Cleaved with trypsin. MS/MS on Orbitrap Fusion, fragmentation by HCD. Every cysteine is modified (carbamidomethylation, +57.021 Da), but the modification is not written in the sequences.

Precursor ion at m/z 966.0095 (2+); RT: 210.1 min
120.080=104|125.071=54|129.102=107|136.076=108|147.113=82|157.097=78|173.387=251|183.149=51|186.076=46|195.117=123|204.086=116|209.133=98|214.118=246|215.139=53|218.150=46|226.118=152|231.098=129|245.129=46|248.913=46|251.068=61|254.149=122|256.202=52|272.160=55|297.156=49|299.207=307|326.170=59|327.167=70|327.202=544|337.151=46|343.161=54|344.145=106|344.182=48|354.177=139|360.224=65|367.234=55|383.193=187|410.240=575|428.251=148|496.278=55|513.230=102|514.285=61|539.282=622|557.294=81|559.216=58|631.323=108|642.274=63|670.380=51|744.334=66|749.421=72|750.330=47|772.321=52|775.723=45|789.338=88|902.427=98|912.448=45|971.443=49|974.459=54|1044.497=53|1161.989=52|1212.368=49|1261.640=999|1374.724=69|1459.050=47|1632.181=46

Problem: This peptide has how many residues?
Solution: Residue count: 18.

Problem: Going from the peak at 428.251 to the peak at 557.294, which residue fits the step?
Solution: For a gap of 129.043, the match is glutamate (E), with residue mass 129.043.

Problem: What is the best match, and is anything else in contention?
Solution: (carb)-LGITEIPQTADEFIAAAK, probable

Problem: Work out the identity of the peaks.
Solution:
ion	m/z
y12	1261.640
b5-H2O	539.282
b4-H2O	410.240
b3	327.202
a3	299.207
b2	214.118
int(PQ)	226.118
b4	428.251
int(TE)	231.098
y12^2+	631.323
a1	129.102
Imm-F	120.080
int(PQTAD)	513.230
y1	147.113
b5	557.294
b1	157.097
y7	749.421
int(PQT)	327.167
y13	1374.724
y4	360.224
int(PQTADE)	642.274
int(ITE-H2O)	326.170
y3-NH3	272.160
int(IT)	215.139
b6	670.380
int(ITE)	344.182
y2	218.150

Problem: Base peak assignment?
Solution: m/z 1261.640, ion y12, the last 12 residues (PQTADEFIAAAK), charge 1+.

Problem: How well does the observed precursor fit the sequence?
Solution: The m/z calculates to 966.0097, so the error is -0.2 ppm.

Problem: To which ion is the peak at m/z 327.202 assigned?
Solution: m/z 327.202 corresponds to b3, i.e. the first 3 residues (LGI), charge 1+.

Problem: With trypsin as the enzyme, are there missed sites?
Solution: Count: 0.